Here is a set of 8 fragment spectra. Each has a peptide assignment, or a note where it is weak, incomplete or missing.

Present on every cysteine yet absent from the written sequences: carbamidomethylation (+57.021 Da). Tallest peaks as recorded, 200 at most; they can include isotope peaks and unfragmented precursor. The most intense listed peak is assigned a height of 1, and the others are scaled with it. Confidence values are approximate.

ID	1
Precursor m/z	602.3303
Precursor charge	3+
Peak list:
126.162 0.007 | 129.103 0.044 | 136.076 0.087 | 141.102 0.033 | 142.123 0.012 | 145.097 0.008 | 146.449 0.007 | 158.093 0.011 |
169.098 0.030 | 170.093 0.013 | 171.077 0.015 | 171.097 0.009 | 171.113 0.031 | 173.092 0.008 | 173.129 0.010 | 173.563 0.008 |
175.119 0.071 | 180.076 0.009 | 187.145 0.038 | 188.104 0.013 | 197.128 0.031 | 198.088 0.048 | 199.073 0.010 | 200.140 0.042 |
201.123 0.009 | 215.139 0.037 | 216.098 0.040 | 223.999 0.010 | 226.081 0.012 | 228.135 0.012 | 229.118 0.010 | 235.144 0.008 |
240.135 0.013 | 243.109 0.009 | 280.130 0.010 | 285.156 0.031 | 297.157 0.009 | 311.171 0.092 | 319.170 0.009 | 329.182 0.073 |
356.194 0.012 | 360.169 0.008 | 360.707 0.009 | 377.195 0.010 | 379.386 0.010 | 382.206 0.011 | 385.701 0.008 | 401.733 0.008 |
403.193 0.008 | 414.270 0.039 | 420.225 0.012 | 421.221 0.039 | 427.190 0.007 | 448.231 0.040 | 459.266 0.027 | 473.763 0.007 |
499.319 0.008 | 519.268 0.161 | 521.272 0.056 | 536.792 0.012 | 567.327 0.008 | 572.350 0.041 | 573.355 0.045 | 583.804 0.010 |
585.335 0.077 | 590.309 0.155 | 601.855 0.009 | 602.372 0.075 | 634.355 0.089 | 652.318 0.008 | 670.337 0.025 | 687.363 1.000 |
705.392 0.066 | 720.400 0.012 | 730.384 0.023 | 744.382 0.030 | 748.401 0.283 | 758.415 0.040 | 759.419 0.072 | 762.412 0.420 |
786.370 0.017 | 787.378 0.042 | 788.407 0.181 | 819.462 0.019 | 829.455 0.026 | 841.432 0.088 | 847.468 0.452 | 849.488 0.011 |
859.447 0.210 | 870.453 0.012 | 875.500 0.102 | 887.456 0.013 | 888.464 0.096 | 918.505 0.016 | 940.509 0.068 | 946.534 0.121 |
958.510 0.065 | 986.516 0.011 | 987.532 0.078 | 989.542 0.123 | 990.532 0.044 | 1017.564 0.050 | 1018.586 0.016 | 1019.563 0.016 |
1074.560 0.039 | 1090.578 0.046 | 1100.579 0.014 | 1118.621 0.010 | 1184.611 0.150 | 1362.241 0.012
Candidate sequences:
1. KTVAGGAYVVATPAAAAMR, probability 99%
Error: +1.4 ppm
Backbone bonds with an ion: 11 of 18
Residues whose order the peaks leave open: K1-A7, A17-M18
Assigned peaks:
m/z 175.119: y1+
m/z 377.195: y3+
m/z 448.231: y4+
m/z 519.268: y5+
m/z 590.309: y6+
m/z 687.363: y7+
m/z 788.407: y8+
m/z 859.447: y9+
m/z 958.510: y10+
m/z 585.335: b7+
m/z 748.401: b8+
m/z 847.468: b9+
m/z 946.534: b10+
m/z 1017.564: b11+
m/z 1118.621: b12+
m/z 158.093: y1-NH3+
m/z 360.169: y3-NH3+
m/z 670.337: y7-NH3+
m/z 385.701: y8-H2O++
m/z 841.432: y9-H2O+
m/z 421.221: y9-H2O++
m/z 940.509: y10-H2O+
m/z 567.327: b7-H2O+
m/z 730.384: b8-H2O+
m/z 829.455: b9-H2O+
m/z 720.400: a8+
m/z 141.102: internal PA-CO
m/z 145.097: internal AT-CO
m/z 169.098: internal PA
m/z 171.113: internal VA
m/z 173.092: internal AT
m/z 173.129: internal TV-CO
m/z 201.123: internal TV
m/z 228.135: internal VAG
m/z 240.135: internal PAA
m/z 285.156: internal VAGG
m/z 311.171: internal PAAA
m/z 329.182: internal TVAG
m/z 382.206: internal PAAAA
m/z 136.076: imm Y

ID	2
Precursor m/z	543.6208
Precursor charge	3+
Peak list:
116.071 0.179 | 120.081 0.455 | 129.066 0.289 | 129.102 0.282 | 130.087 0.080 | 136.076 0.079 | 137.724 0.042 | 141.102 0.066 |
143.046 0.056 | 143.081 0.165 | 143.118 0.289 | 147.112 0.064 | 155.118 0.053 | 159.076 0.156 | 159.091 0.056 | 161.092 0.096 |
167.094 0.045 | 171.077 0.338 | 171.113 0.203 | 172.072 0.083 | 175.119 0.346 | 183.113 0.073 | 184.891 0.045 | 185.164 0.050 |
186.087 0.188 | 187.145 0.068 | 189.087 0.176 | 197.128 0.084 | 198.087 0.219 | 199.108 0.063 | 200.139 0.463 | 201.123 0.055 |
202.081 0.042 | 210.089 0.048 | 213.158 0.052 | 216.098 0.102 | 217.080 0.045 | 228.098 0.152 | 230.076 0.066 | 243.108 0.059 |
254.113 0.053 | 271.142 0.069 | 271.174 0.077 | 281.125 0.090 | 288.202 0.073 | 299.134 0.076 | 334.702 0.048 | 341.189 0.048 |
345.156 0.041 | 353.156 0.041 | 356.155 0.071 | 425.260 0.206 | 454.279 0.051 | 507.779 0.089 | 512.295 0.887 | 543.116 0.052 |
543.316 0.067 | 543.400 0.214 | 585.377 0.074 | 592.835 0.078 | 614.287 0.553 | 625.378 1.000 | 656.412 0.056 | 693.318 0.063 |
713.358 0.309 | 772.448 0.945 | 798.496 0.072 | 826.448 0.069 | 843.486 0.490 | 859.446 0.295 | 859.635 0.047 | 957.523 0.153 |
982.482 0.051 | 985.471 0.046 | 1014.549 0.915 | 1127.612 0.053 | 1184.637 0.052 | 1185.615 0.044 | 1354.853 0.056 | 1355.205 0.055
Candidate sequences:
1. GASTGAGLGNAFLSHIR, probability 99%
Error: -1.5 ppm
Backbone bonds with an ion: 12 of 16
Residues whose order the peaks leave open: G1-A2, T4-A6, G7-L8
Assigned peaks:
m/z 175.119: y1+
m/z 288.202: y2+
m/z 425.260: y3+
m/z 512.295: y4+
m/z 625.378: y5+
m/z 772.448: y6+
m/z 843.486: y7+
m/z 957.523: y8+
m/z 1014.549: y9+
m/z 507.779: y9++
m/z 592.835: y11++
m/z 129.066: b2+
m/z 216.098: b3+
m/z 271.174: y2-NH3+
m/z 198.087: b3-H2O+
m/z 299.134: b4-H2O+
m/z 356.155: b5-H2O+
m/z 143.118: internal GL-CO
m/z 159.076: internal AS
m/z 161.092: internal ST-CO
m/z 171.077: internal ST-H2O
m/z 171.113: internal GL
m/z 172.072: internal GN
m/z 183.113: internal LS-H2O
m/z 186.087: internal NA
m/z 189.087: internal ST
m/z 201.123: internal LS
m/z 243.108: internal GNA
m/z 120.081: imm F

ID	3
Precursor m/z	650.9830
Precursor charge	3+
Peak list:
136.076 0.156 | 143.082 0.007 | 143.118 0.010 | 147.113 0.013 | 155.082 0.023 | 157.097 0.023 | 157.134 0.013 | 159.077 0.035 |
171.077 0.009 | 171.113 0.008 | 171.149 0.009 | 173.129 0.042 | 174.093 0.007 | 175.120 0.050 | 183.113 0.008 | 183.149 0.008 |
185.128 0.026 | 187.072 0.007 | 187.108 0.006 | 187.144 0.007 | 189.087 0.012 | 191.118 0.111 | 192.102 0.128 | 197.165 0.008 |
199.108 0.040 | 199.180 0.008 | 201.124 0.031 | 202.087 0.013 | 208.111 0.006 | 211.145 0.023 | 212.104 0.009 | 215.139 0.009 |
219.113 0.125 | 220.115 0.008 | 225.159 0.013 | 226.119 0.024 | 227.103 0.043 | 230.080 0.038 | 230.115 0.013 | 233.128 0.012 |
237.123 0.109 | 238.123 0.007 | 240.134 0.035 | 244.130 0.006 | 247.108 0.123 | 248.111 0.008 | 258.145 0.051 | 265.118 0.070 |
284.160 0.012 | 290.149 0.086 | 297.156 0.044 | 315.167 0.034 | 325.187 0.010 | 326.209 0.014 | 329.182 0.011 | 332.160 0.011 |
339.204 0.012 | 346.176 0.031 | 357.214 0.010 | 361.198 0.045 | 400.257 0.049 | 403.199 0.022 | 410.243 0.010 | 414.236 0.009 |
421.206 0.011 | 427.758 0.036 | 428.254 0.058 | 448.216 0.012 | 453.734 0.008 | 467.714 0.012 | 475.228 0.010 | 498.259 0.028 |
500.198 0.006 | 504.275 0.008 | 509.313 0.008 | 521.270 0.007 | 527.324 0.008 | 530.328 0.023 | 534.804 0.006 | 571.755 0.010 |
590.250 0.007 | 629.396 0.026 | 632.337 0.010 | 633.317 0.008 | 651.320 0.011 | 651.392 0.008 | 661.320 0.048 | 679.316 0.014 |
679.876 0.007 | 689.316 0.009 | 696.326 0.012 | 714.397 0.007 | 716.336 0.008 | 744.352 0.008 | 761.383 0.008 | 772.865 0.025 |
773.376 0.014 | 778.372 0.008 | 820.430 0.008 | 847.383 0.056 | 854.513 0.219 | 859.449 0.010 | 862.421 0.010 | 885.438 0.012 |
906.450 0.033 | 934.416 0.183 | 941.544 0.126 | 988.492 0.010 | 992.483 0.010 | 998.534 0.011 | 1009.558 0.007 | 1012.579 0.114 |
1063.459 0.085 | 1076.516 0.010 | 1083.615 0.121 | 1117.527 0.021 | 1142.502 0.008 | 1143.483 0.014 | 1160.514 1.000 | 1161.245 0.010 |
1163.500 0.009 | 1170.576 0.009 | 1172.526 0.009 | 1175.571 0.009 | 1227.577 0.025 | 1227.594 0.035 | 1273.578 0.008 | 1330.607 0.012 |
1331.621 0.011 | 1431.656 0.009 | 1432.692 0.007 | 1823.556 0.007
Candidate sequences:
1. YTVGVTGLPESGEYHWR, probability 99%
Error: -0.0 ppm
Backbone bonds with an ion: 12 of 16
Residues whose order the peaks leave open: Y1-T2, V3-G4, G7-L8, G12-E13
Assigned peaks:
m/z 175.120: y1+
m/z 361.198: y2+
m/z 498.259: y3+
m/z 661.320: y4+
m/z 847.383: y6+
m/z 934.416: y7+
m/z 467.714: y7++
m/z 1063.459: y8+
m/z 1160.514: y9+
m/z 1330.607: y11+
m/z 1431.656: y12+
m/z 716.336: y12++
m/z 265.118: b2+
m/z 421.206: b4+
m/z 1142.502: y9-H2O+
m/z 1143.483: y9-NH3+
m/z 571.755: y9-H2O++
m/z 885.438: y16-H2O++
m/z 247.108: b2-H2O+
m/z 346.176: b3-H2O+
m/z 403.199: b4-H2O+
m/z 237.123: a2+
m/z 143.118: internal GL-CO
m/z 157.097: internal VG
m/z 159.077: internal TG
m/z 171.113: internal GL
m/z 173.129: internal TV-CO
m/z 183.113: internal TV-H2O
m/z 183.149: internal LP-CO
m/z 187.072: internal GE
m/z 199.108: internal PE-CO
m/z 201.124: internal TV
m/z 211.145: internal LP
m/z 227.103: internal PE
m/z 240.134: internal TVG-H2O
m/z 258.145: internal TVG
m/z 315.167: internal GVTG
m/z 357.214: internal TVGV
m/z 500.198: internal PESGE
m/z 136.076: imm Y
m/z 248.111: b2-H2O+ iso1
m/z 1331.621: y11+ iso1

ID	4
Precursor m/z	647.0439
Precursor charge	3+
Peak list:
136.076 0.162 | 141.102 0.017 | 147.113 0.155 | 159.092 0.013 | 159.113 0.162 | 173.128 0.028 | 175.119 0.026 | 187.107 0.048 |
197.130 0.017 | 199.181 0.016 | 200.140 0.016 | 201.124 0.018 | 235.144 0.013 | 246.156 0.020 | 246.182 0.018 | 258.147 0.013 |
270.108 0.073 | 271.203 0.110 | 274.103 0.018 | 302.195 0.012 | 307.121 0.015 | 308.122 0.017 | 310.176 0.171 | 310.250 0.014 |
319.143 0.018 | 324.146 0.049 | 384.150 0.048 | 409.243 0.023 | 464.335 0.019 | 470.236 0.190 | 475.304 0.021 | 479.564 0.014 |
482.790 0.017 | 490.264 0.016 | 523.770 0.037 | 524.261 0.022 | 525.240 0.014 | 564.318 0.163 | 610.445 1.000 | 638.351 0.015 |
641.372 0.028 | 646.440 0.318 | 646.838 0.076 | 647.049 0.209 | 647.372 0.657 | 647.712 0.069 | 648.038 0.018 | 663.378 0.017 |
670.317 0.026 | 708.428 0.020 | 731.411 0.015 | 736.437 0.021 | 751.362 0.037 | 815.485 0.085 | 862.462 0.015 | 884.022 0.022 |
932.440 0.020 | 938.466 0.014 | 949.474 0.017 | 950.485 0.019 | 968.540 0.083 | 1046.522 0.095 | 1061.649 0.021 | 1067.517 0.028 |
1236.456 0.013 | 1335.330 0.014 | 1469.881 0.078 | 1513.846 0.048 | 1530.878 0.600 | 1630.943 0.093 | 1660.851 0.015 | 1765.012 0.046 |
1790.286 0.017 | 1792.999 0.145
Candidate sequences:
1. RPTDKPLRLPLQDVYK, probability 90%
Error: +2.5 ppm
Backbone bonds with an ion: 7 of 15
Residues whose order the peaks leave open: R1-D4, K5-R8, P10-Q12
Assigned peaks:
m/z 147.113: y1+
m/z 310.176: y2+
m/z 409.243: y3+
m/z 524.261: y4+
m/z 862.462: y7+
m/z 1469.881: y12+
m/z 470.236: b4+
m/z 482.790: b8++
m/z 708.428: b12++
m/z 1530.878: b13+
m/z 815.485: b14++
m/z 1792.999: b15+
m/z 1765.012: y15-H2O+
m/z 1513.846: b13-NH3+
m/z 641.372: precursor-NH3+++
m/z 136.076: imm Y

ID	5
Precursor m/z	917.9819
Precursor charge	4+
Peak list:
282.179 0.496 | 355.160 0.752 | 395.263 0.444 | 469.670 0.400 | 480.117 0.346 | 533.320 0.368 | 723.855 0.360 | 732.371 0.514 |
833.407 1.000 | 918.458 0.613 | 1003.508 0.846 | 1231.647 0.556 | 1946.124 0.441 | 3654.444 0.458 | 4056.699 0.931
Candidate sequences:
1. NLPIALIFLPAADIPTFVGEGQCDLGITGWDQVK, probability 60%
Assigned peaks:
m/z 732.371: y6+
m/z 833.407: y7+
m/z 1003.508: y9+
m/z 1231.647: y11+
m/z 1946.124: b19-H2O+
m/z 282.179: internal PIA
m/z 355.160: internal PAAD
m/z 395.263: internal LPIA

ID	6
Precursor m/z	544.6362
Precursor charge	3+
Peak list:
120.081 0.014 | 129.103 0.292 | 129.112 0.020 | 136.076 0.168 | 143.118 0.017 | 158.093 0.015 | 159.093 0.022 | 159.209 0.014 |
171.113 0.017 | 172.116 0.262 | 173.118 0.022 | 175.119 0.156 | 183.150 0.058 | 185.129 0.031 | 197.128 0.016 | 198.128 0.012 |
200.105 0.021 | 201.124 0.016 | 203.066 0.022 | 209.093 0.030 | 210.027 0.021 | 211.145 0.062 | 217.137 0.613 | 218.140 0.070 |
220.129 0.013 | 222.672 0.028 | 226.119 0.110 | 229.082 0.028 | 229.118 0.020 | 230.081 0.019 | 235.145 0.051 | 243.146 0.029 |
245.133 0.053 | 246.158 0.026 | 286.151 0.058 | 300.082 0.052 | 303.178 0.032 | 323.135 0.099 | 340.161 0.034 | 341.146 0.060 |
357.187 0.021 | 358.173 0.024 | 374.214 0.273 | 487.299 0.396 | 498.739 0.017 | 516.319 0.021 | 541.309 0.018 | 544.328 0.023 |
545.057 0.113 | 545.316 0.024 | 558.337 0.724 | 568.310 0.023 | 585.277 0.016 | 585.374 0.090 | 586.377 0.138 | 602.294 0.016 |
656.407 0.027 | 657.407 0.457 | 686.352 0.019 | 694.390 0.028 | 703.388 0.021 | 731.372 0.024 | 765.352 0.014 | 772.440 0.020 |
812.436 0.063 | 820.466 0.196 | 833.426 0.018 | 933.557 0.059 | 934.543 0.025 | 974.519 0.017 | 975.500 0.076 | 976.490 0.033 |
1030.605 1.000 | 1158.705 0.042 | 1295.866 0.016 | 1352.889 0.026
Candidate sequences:
1. MIDNKPLYVALAQR, probability 99%
Error: +0.2 ppm
Backbone bonds with an ion: 11 of 13
Residues whose order the peaks leave open: M1-I2, D3-N4
Assigned peaks:
m/z 175.119: y1+
m/z 303.178: y2+
m/z 374.214: y3+
m/z 487.299: y4+
m/z 558.337: y5+
m/z 657.407: y6+
m/z 820.466: y7+
m/z 933.557: y8+
m/z 1030.605: y9+
m/z 1158.705: y10+
m/z 694.390: y12++
m/z 245.133: b2+
m/z 602.294: b5+
m/z 812.436: b7+
m/z 975.500: b8+
m/z 158.093: y1-NH3+
m/z 286.151: y2-NH3+
m/z 357.187: y3-NH3+
m/z 541.309: y5-NH3+
m/z 585.277: b5-NH3+
m/z 217.137: a2+
m/z 143.118: internal VA-CO
m/z 171.113: internal VA
m/z 183.150: internal PL-CO
m/z 185.129: internal AL
m/z 200.105: internal AQ
m/z 201.124: internal ID-CO
m/z 211.145: internal PL
m/z 229.118: internal ID
m/z 243.146: internal NK
m/z 358.173: internal DNK
m/z 129.112: imm R
m/z 136.076: imm Y
m/z 218.140: a2+ iso1

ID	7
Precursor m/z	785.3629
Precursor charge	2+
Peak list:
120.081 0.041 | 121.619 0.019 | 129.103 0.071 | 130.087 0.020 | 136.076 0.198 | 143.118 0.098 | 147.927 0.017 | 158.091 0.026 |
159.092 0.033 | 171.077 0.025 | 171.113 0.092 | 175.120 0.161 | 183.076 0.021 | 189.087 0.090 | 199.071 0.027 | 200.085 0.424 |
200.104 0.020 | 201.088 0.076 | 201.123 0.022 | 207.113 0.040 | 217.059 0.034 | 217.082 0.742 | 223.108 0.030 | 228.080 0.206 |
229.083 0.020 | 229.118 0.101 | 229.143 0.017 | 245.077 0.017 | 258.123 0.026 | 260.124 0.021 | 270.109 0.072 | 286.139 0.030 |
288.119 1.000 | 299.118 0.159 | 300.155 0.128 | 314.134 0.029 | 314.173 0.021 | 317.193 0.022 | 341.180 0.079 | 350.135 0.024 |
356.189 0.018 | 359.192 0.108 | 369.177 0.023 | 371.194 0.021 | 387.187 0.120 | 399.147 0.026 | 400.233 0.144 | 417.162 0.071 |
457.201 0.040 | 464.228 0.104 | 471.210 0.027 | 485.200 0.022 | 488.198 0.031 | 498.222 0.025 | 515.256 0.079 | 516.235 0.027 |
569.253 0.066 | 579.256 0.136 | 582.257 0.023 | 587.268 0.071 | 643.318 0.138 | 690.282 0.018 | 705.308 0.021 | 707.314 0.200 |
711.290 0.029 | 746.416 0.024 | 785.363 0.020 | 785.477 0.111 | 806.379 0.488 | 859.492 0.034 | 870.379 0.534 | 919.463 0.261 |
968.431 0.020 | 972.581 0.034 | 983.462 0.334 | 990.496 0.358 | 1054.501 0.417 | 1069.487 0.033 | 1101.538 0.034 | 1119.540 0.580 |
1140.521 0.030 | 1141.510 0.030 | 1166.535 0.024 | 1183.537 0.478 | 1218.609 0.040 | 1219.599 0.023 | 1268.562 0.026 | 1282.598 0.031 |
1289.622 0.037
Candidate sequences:
1. TDAVEALYQDM[Oxidation]AAR, probability 99%
Error: -1.8 ppm
Backbone bonds with an ion: 11 of 13
Residues whose order the peaks leave open: T1-D2
Assigned peaks:
m/z 175.120: y1+
m/z 317.193: y3+
m/z 464.228: y4+
m/z 579.256: y5+
m/z 707.314: y6+
m/z 870.379: y7+
m/z 983.462: y8+
m/z 1054.501: y9+
m/z 1183.537: y10+
m/z 217.082: b2+
m/z 288.119: b3+
m/z 387.187: b4+
m/z 516.235: b5+
m/z 587.268: b6+
m/z 158.091: y1-NH3+
m/z 400.233: y4-CH4SO+
m/z 515.256: y5-CH4SO+
m/z 643.318: y6-CH4SO+
m/z 690.282: y6-NH3+
m/z 806.379: y7-CH4SO+
m/z 919.463: y8-CH4SO+
m/z 990.496: y9-CH4SO+
m/z 1119.540: y10-CH4SO+
m/z 1218.609: y11-CH4SO+
m/z 199.071: b2-H2O+
m/z 270.109: b3-H2O+
m/z 369.177: b4-H2O+
m/z 498.222: b5-H2O+
m/z 569.253: b6-H2O+
m/z 189.087: a2+
m/z 260.124: a3+
m/z 359.192: a4+
m/z 785.363: precursor++
m/z 143.118: internal AV-CO
m/z 171.113: internal AV
m/z 183.076: internal EA-H2O
m/z 201.088: internal EA
m/z 201.123: internal VE-CO
m/z 229.118: internal VE
m/z 286.139: internal DAV
m/z 300.155: internal AVE
m/z 314.173: internal EAL
m/z 371.194: internal AVEA
m/z 136.076: imm Y

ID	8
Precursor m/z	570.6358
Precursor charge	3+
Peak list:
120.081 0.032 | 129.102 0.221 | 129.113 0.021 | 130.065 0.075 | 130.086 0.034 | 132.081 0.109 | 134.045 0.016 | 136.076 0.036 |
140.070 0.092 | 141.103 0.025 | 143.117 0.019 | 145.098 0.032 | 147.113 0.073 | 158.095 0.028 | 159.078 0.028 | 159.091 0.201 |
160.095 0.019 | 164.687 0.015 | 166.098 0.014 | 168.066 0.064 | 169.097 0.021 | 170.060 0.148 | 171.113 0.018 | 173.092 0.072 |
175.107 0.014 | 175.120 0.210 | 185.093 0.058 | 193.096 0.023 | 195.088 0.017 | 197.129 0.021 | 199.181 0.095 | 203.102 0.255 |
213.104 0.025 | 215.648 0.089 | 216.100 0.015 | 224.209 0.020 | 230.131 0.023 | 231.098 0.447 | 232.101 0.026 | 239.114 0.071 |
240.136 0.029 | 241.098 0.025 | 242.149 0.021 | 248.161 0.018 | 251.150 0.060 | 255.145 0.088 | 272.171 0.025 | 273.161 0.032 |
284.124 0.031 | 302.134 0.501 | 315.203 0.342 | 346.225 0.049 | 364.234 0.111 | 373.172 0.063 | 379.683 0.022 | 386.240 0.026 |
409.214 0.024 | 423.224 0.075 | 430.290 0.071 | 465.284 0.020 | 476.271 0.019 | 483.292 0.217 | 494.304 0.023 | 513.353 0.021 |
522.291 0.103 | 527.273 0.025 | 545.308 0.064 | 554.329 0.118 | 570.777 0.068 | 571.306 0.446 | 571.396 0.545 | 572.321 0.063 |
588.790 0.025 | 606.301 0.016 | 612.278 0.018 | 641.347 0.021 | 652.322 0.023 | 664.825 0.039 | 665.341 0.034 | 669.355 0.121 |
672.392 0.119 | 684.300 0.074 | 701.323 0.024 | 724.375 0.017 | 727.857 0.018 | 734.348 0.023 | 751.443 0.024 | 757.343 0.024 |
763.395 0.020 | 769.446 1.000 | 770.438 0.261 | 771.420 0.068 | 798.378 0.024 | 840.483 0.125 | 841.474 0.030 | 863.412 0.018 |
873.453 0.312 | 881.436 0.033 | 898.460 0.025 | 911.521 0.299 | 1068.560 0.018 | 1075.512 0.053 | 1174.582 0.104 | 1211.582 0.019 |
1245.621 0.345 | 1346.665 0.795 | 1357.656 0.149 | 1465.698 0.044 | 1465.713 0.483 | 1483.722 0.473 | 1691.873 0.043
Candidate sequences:
1. LLHTAVSDVNDDVRR, probability 99%
Error: -0.0 ppm
Backbone bonds with an ion: 9 of 14
Residues whose order the peaks leave open: S7-D8, V9-D11, V13-R14
Assigned peaks:
m/z 175.120: y1+
m/z 430.290: y3+
m/z 215.648: y3++
m/z 273.161: y4++
m/z 873.453: y7+
m/z 1075.512: y9+
m/z 1174.582: y10+
m/z 1245.621: y11+
m/z 1346.665: y12+
m/z 1483.722: y13+
m/z 364.234: b3+
m/z 465.284: b4+
m/z 158.095: y1-NH3+
m/z 664.825: y12-H2O++
m/z 1465.713: y13-H2O+
m/z 346.225: b3-H2O+
m/z 199.181: a2+
m/z 284.124: internal VSD-H2O
m/z 302.134: internal VSD
m/z 373.172: internal AVSD
m/z 129.113: imm R

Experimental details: The origin of the sample is Verticillium dahliae JR2. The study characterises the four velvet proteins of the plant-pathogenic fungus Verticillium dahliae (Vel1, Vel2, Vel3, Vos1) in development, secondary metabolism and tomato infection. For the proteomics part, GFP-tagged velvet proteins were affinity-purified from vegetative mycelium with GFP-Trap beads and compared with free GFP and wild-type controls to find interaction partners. The peptides come from proteins digested with trypsin. The data come from Q Exactive HF. Fragments with a clear isotope pattern were recalculated as singly charged ions.